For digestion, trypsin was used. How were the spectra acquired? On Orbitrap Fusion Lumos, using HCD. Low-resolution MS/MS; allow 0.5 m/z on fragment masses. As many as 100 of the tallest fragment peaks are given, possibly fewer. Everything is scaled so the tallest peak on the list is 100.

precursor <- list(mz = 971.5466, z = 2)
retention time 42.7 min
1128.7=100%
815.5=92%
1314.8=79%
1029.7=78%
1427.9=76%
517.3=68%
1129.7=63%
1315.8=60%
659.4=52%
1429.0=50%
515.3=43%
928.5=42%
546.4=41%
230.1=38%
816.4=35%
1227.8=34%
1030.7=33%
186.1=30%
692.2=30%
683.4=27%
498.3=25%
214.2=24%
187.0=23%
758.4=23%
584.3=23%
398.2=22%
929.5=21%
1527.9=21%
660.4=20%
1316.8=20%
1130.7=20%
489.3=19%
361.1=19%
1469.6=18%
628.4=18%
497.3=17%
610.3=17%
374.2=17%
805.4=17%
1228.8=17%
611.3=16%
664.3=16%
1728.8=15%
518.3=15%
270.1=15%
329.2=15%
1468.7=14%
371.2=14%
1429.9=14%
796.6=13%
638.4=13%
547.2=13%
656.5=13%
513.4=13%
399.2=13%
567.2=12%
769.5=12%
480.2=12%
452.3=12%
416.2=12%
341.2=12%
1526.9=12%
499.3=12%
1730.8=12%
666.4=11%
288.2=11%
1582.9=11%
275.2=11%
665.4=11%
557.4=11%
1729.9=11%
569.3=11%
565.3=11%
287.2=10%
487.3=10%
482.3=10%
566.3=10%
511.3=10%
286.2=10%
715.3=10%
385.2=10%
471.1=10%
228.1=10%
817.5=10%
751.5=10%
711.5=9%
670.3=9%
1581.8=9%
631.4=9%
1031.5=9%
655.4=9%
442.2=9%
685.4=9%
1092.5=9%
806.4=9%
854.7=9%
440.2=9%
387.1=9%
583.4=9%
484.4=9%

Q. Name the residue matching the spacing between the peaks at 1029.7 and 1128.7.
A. The gap comes to 99.0. The residue that fits is valine (V), residue mass 99.1.

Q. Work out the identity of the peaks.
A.
* 275.2 = y2 +QK
* 374.2 = y3 +V
* 489.3 = y4 +D
* 546.4 = y5 +G
* 659.4 = y6 +L
* 758.4 = y7 +V
* 815.5 = y8 +G
* 928.5 = y9 +L
* 1029.7 = y10 +T
* 1128.7 = y11 +V
* 1227.8 = y12 +V
* 1314.8 = y13 +S
* 1427.9 = y14 +L
* 1526.9 = y15 +V
* 288.2 = b3 +GET
* 416.2 = b4 +Q
* 515.3 = b5 +V
* 628.4 = b6 +L
* 715.3 = b7 +S
* 270.1 = b3-H2O
* 398.2 = b4-H2O
* 497.3 = b5-H2O
* 498.3 = b5-NH3
* 610.3 = b6-H2O
* 796.6 = b8-H2O
* 487.3 = a5
* 547.2 = y5 M+1
* 660.4 = y6 M+1
* 816.4 = y8 M+1
* 929.5 = y9 M+1
* 1030.7 = y10 M+1
* 1129.7 = y11 M+1
* 1228.8 = y12 M+1
* 1315.8 = y13 M+1
* 1429.0 = y14 M+1

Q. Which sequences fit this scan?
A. GETQVLSVVTLGVLGDVQK
Confidence in the match: secure

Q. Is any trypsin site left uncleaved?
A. No missed sites.

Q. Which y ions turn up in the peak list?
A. y2, y3, y4, y5, y6, y7, y8, y9, y10, y11, y12, y13, y14 and y15.

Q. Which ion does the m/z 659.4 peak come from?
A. The peak at m/z 659.4 belongs to y6, i.e. the last 6 residues (LGDVQK), charge 1+.